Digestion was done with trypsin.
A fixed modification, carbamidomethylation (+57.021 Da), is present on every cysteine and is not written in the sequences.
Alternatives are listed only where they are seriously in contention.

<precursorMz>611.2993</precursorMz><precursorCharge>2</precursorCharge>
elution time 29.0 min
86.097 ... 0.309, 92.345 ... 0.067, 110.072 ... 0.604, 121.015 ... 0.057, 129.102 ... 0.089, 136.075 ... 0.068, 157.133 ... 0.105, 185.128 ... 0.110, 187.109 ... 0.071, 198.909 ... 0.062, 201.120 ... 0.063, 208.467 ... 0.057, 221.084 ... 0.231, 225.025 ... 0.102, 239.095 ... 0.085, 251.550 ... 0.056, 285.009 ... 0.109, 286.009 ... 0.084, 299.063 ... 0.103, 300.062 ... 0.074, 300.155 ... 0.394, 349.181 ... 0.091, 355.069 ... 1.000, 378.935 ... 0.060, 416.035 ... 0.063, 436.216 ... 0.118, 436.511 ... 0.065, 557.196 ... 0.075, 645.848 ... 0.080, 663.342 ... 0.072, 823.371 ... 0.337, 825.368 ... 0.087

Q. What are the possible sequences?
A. IADVCNISSSR, near certain, 99%

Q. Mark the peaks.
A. {"86.10": "Imm-L/I", "157.13": "a2", "185.13": "b2", "300.16": "b3", "349.18": "y3", "436.22": "y4", "663.34": "y6", "823.37": "y7"}